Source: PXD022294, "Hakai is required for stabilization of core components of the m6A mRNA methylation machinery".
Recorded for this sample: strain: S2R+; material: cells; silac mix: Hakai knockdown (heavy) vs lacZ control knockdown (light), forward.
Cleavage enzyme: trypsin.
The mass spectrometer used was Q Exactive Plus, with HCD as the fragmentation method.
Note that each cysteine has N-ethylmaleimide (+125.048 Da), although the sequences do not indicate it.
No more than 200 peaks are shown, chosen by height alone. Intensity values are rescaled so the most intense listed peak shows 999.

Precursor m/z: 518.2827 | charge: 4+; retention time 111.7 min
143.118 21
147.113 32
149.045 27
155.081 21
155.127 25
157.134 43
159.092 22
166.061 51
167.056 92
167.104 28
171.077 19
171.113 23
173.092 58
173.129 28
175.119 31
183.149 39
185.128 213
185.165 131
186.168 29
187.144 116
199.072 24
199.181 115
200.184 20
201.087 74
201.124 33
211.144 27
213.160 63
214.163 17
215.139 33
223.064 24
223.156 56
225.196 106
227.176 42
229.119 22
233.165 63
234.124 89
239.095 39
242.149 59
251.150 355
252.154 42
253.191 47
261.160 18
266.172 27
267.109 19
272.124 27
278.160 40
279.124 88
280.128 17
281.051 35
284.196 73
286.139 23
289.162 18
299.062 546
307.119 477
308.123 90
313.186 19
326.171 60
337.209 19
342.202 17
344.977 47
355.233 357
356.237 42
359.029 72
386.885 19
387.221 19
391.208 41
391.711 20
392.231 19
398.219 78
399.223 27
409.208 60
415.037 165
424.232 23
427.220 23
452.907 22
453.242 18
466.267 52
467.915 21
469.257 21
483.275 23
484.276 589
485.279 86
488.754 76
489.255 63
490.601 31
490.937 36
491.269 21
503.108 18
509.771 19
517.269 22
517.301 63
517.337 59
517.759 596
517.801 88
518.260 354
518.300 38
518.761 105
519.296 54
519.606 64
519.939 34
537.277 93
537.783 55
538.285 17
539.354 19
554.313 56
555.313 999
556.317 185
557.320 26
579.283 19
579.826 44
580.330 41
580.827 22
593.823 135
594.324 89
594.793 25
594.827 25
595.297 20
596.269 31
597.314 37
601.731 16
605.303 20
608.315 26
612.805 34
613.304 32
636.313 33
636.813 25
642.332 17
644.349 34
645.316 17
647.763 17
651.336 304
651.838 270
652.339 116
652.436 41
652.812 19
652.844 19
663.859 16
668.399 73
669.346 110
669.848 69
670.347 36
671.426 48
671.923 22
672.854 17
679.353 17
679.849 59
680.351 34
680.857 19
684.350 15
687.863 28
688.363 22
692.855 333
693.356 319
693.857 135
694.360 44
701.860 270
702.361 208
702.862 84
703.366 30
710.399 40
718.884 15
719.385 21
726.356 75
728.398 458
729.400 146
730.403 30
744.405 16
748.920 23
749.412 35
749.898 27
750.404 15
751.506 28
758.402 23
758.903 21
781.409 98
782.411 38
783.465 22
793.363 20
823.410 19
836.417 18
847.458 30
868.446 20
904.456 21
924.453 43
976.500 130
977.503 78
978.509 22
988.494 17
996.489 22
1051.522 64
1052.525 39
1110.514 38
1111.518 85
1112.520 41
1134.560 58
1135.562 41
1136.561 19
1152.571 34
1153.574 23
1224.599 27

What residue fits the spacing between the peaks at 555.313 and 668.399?
The interval measures 113.086 and matches leucine or isoleucine (L/I), residue mass 113.084.

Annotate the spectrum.
185.128 y1 +R[+10.0083] | 284.196 y2 +V | 355.233 y3 +A | 484.276 y4 +E | 555.313 y5 +A | 278.160 y5++ | 668.399 y6 +L | 251.150 b2 +LH | 398.219 b3 +F | 469.257 b4 +A | 597.314 b5 +Q | 710.399 b6 +L | 847.458 b7 +H | 424.232 b7++ | 976.500 b8 +E | 488.754 b8++ | 326.171 b8+++ | 537.277 b9++ +P | 593.823 b10++ +I | 651.336 b11++ +D | 701.860 b12++ +T | 758.402 b13++ +L | 466.267 y4-H2O | 728.398 y13-H2O++ | 642.332 b11-H2O++ | 692.855 b12-H2O++ | 223.156 a2 | 143.118 int(AV-CO) | 171.113 int(AV) | 173.092 int(AE-CO) | 183.149 int(PI-CO) | 187.144 int(TL-CO) | 201.087 int(AE) | 201.124 int(ID-CO) | 211.144 int(PI) | 215.139 int(TL) | 229.119 int(ID) | 242.149 int(QL) | 267.109 int(HE) | 272.124 int(AEA) | 313.186 int(AQL) | 427.220 int(PIDT) | 252.154 b2 isotope | 356.237 y3 isotope | 399.223 b3 isotope | 485.279 y4 isotope | 489.255 b8++ isotope | 537.783 b9++ isotope | 538.285 b9++ 2nd isotope | 556.317 y5 isotope | 557.320 y5 2nd isotope | 594.324 b10++ isotope | 594.827 b10++ 2nd isotope | 651.838 b11++ isotope | 652.339 b11++ 2nd isotope | 652.844 b11++ 3rd isotope | 693.356 b12-H2O++ isotope | 693.857 b12-H2O++ 2nd isotope | 694.360 b12-H2O++ 3rd isotope | 702.361 b12++ isotope | 702.862 b12++ 2nd isotope | 703.366 b12++ 3rd isotope | 758.903 b13++ isotope | 977.503 b8 isotope | 978.509 b8 2nd isotope

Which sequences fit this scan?
LHFAQLHEPIDTLAEAVR[+10.0083]
Est. probability: 0.99

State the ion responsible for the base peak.
mz=555.313; ion=y5; description=the last 5 residues (AEAVR), charge 1+

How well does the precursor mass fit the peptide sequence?
Computed m/z 518.2806, giving +4.0 ppm error.